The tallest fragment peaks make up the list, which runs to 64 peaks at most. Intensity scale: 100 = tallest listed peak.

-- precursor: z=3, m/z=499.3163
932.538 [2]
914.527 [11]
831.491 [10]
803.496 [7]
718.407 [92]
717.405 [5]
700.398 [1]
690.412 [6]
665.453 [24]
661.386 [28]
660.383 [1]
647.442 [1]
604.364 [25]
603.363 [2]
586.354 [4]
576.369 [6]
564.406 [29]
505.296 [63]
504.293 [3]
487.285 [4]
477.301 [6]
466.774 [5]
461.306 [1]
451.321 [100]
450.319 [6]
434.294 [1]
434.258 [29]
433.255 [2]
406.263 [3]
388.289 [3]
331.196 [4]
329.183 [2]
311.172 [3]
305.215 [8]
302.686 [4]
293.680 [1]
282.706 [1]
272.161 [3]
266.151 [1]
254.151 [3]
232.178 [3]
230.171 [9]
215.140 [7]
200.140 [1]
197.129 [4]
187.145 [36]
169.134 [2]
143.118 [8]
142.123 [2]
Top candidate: [TMTpro]-EAVGGITIK[TMTpro]
Confidence in the match: 99%
Formula: C55[13C]14H120N12[15N]4O19
Precursor error: +0.3 ppm
Intensity explained: 89%
From protein: Metabotropic glutamate receptor 5 (Grm5, Q3UVX5)
Taxon: Mus musculus
Observed mass: 1494.927 Da
Stretches of unproven order: none
Marked peaks:
451.321 y1
718.407 b5
505.296 b2
187.145 internal-IT-CO
564.406 y2
434.258 b1
661.386 b4
604.364 b3
665.453 y3
914.527 b7-H2O
831.491 b6
305.215 whole tag
215.140 internal-IT
803.496 a6
576.369 a3
477.301 a2
690.412 a5
586.354 b3-H2O
487.285 b2-H2O
197.129 internal-IT-H2O
272.161 internal-GIT
254.151 internal-GIT-H2O
406.263 a1
932.538 b7
329.183 internal-GGIT
434.294 y1-NH3
700.398 b5-H2O
282.706 y2²⁺
647.442 y3-H2O

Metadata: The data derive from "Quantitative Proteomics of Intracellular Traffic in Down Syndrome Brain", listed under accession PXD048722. Species of origin: Mus musculus. The sample: strain: Ts65Dn x B6C3F1 offspring; material: cerebral cortex synaptic fraction; extract: Triton-insoluble synaptic fraction. Protease for the digest: trypsin. Note that the instrument was Orbitrap Fusion.